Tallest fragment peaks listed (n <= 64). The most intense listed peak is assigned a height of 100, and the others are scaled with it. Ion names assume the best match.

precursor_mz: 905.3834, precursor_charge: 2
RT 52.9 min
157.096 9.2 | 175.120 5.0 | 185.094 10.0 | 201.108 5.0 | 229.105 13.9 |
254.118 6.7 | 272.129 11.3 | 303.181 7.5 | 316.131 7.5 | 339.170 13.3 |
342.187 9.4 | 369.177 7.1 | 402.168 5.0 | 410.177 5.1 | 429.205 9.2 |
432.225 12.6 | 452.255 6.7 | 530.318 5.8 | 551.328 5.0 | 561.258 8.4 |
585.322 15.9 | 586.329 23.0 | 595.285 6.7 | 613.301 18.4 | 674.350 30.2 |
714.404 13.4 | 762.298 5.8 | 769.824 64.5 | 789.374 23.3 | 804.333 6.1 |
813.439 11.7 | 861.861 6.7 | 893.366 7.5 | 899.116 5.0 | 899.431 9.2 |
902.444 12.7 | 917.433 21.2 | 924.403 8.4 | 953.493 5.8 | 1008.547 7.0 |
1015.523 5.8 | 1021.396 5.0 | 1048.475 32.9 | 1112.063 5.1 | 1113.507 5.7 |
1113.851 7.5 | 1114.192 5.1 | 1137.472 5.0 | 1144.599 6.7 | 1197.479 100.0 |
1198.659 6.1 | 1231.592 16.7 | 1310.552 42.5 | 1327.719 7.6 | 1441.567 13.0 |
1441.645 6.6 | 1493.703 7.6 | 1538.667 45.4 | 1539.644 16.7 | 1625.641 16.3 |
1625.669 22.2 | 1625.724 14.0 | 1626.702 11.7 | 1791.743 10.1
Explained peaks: y1 = 175.12, y3 = 303.18, y4 = 432.23, y5 = 561.26, y6 = 674.35, y7 = 789.37, y8 = 917.43, y9 = 1048.48, y10 = 1197.48, y11 = 1310.55, y12 = 1441.57, y13 = 1538.67, y13^2 = 769.82, y14 = 1625.67, y15^2 = 861.86, b2 = 185.09, b3 = 272.13, b4 = 369.18, b6 = 613.30, b7 = 762.30, b8 = 893.37, b9 = 1021.40, y8-H2O = 899.43, y14-H2O^2 = 804.33, b3-H2O = 254.12, b6-H2O = 595.29, a2 = 157.10, internal-PM-CO = 201.11, internal-PM = 229.11, internal-SPM = 316.13, internal-PML = 342.19, internal-LEEG = 429.21
First choice: SPSPMLC[Methylthio]MQDLEEGAR [99%]
Mods: methylthio (MMTS) blocking on C7; Elemental formula: C72H120N20O26S4; Explained intensity: 66%; Backbone bonds with an ion: 14 of 15; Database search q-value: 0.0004; Observed mass: 1808.752 Da; Order taken from the database: G14-A15

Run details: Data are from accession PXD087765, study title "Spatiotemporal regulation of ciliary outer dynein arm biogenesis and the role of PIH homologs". Sample from Trypanosoma brucei. Experimental condition: genotype: PIH1D1 RNAi knockdown. The digesting enzyme was trypsin. Acquisition instrument: TripleTOF 5600.